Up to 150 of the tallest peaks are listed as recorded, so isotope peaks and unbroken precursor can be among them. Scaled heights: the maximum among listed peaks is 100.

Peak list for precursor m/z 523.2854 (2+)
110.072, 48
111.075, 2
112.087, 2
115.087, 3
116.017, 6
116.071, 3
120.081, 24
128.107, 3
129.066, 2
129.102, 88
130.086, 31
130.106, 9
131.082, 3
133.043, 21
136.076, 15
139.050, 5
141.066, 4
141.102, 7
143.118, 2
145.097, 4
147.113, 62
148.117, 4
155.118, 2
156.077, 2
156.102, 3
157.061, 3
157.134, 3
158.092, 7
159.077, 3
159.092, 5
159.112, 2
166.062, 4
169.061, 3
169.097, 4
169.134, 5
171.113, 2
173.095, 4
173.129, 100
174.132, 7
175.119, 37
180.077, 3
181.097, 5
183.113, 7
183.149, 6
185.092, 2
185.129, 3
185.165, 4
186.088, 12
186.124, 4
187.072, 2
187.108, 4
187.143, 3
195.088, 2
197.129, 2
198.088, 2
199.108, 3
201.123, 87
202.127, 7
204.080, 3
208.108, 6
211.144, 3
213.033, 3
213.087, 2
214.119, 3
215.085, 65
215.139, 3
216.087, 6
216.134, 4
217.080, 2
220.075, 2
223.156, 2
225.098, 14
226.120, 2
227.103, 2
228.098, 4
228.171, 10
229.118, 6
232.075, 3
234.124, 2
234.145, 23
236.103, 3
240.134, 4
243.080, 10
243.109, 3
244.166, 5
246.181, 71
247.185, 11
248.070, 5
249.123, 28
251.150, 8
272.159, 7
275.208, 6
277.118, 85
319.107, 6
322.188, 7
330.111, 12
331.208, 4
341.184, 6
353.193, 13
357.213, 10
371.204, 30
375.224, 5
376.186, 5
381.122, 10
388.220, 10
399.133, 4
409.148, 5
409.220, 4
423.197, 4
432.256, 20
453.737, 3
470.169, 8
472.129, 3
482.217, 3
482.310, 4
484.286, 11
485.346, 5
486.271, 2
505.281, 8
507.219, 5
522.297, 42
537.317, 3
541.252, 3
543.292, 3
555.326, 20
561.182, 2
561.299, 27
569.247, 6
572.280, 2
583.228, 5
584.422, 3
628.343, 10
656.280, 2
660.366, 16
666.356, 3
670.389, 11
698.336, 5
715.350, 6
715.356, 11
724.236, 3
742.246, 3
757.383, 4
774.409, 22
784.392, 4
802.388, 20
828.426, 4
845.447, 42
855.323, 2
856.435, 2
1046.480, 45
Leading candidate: SLANVETGVR (99%)
Mods: none
Chemical formula: C43H76N14O16
Monoisotopic mass: 1044.5564 Da
Mass error: -0.1 ppm
Intensity explained: 26%
Bond coverage: 7 of 9
Protein match: DNA helicase (LOC118267387, A0A9R0D1R2)
Position in protein: 65-74
Organism: Spodoptera frugiperda
Observed mass: 1044.556 Da
Residues the ladder does not order: S1-L2, G8-V9
Matched peaks:
y1 175.119
y3 331.208
y4 432.256
y5 561.299
y6 660.366
y7 774.409
y8 845.447
b2 201.123
b3 272.159
b7 715.356
y1-NH3 158.092
y5-H2O 543.292
y7-NH3 757.383
y8-NH3 828.426
b2-H2O 183.113
b7-NH3 698.336
a2 173.129
a3 244.166
imm. R-NH3 112.087
a2 13C 174.132
b2 13C 202.127

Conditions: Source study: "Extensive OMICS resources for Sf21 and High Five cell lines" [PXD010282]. The study's record names Spodoptera frugiperda and Trichoplusia ni. The sample was digested using trypsin. Processing: isotope clusters collapsed and converted to charge 1; other peaks left as measured.